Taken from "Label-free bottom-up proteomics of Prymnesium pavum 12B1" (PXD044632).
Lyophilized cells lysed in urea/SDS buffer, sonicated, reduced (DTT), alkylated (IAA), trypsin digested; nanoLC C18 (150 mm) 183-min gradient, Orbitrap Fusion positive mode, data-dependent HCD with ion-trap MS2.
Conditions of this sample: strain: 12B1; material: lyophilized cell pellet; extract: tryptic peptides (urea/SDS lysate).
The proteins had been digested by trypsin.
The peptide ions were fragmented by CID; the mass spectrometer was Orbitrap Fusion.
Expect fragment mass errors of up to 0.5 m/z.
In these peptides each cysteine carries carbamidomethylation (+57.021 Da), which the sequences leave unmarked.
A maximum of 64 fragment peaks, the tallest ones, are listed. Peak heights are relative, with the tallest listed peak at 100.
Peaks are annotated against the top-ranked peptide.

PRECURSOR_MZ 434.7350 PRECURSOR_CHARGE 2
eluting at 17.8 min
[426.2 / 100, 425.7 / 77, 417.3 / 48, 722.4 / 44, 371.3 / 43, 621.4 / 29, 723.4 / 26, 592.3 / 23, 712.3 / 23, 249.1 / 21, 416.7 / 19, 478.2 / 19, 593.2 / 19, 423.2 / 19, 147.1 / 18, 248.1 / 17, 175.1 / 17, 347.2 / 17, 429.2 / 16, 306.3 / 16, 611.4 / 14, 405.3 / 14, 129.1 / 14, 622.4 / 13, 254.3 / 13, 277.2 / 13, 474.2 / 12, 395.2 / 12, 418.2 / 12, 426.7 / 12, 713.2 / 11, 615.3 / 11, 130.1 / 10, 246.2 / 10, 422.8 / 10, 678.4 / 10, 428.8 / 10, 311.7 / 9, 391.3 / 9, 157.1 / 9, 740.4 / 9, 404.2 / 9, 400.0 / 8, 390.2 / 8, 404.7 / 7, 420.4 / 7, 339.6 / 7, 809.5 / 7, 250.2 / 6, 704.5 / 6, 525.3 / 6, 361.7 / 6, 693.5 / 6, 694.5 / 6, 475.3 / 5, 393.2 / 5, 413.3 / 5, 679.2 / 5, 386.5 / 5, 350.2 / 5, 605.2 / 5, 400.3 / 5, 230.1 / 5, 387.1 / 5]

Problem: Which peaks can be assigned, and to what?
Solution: 147.1 [y1 +K], 248.1 [y2 +T], 395.2 [y3 +F], 615.3 [y5 +GY], 712.3 [y6 +P], 254.3 [b2 +RP], 474.2 [b4 +GY], 621.4 [b5 +F], 722.4 [b6 +T], 230.1 [y2-H2O], 704.5 [b6-H2O], 129.1 [a1 or y1-H2O], 426.2 [p-H2O^2], 622.4 [b5 13C], 713.2 [y6 13C], 723.4 [b6 13C]

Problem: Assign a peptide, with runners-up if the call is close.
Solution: RPGYFTK
Confidence in the match: high
Could also be: n/a

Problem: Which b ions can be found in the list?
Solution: b2, b4, b5 and b6.

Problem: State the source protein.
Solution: K Homology domain-containing protein (AB1Y20_008701, A0AB34IT52), residues 363 to 369.

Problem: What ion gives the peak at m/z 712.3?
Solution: The peak at m/z 712.3 comes from y6, that is, the last 6 residues (PGYFTK), charge 1+.